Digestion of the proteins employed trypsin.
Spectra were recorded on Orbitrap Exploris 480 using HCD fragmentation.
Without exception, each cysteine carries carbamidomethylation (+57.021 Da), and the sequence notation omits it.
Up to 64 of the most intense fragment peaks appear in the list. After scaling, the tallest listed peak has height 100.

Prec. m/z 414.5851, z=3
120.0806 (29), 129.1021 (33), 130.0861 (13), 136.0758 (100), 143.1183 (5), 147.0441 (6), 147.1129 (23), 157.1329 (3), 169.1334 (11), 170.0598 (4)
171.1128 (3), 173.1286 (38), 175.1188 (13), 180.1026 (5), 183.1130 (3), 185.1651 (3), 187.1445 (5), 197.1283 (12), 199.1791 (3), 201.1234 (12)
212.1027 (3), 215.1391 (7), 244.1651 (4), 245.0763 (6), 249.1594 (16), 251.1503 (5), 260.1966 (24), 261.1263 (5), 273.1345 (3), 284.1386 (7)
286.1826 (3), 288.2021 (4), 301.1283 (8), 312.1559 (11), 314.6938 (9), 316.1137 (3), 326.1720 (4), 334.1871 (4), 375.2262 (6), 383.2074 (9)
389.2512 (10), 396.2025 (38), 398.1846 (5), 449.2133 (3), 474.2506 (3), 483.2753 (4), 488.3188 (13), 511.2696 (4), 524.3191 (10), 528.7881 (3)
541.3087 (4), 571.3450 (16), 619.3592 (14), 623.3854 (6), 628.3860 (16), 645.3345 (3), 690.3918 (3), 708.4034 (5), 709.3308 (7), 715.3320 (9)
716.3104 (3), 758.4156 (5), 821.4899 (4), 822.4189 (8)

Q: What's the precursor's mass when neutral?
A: Multiplying (m/z − 1.00728) by 3 gives a neutral mass of 1240.733 Da.

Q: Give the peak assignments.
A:
  175.1188 y1
  288.2021 y2
  389.2512 y3
  488.3188 y4
  619.3592 y5
  524.3191 b6
  623.3854 b7
  758.4156 y7-17
  120.0806 b3-18^2

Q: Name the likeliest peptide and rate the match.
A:
- KGAPIGVMVTLR: confident, 99%

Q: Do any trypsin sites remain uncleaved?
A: The peptide has 1, after K1.

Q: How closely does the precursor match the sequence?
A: Theoretical m/z 414.5848; mass error +0.7 ppm.